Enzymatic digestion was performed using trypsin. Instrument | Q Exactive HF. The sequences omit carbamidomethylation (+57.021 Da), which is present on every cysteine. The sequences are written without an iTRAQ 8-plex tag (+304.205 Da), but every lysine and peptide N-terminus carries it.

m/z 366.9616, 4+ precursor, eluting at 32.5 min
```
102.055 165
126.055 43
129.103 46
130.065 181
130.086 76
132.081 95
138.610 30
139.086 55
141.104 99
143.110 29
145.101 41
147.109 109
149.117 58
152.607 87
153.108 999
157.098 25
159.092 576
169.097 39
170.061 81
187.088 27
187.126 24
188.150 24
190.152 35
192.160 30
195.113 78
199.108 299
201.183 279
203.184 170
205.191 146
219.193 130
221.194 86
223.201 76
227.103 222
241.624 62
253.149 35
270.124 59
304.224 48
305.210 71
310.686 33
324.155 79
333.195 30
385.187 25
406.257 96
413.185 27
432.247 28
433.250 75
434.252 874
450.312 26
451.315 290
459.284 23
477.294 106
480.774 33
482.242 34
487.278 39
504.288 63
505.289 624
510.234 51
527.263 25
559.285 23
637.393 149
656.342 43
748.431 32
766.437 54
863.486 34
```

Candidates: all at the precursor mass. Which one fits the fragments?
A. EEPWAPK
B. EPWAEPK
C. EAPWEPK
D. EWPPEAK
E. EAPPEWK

Select E (EAPPEWK). Matching b and y ions: 2 for A, 2 for B, 6 for C, 2 for D and 8 for E.

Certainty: 0.99
Labelled peaks:
102.055  immonium E
159.092  immonium W
305.210  intact tag
310.686  y2-NH3++
324.155  int(PPE)
406.257  a1
432.247  y4++
434.252  b1
451.315  y1
477.294  a2
480.774  y5++
487.278  b2-H2O
505.289  b2
510.234  int(PPEW)
637.393  y2
748.431  y3-H2O
766.437  y3
863.486  y4